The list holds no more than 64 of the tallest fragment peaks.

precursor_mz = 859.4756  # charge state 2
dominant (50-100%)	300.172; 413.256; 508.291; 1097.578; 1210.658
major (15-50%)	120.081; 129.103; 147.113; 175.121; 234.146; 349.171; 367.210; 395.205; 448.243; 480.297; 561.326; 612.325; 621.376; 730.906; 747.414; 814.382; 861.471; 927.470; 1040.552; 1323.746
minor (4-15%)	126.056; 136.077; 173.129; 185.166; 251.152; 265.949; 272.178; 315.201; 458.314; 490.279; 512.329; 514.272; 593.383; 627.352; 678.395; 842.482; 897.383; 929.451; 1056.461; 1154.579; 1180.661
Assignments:
| m/z | ion |
|---|---|
| 175.121 | y1 +R |
| 612.325 | y6 |
| 814.382 | y8 +SD |
| 927.470 | y9 +L |
| 1040.552 | y10 +L |
| 1097.578 | y11 +G |
| 1210.658 | y12 +I |
| 1323.746 | y13 +L |
| 730.906 | y14(2+) +H |
| 395.205 | b4 |
| 508.291 | b5 +L |
| 621.376 | b6 +I |
| 678.395 | b7 +G |
| 490.279 | b5-H2O |
| 367.210 | a4 |
| 480.297 | a5 |
| 593.383 | a6 |
| 251.152 | HL internal |
Leading candidate: GTVHLIGLLSDGGVHSR
Confidence: 0.99
Close rivals: none
Elemental formula: C74H124N24O23; Precursor mass error: +5.5 ppm; Share of listed intensity explained: 53%; Bond coverage: 9 of 16; Order not fixed by the main ion series: G1-V3, S10-D11, G12-S16

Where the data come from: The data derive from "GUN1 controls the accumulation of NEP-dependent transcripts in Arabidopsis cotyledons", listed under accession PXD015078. Sample organism: Arabidopsis thaliana. Conditions of this sample: strain: Col-0; genotype: wild type; material: seedlings (cotyledons); treatment: lincomycin; time: 6 days after sowing; extract: soluble protein fraction. Peptides were generated by digestion with trypsin. The data come from Q Exactive.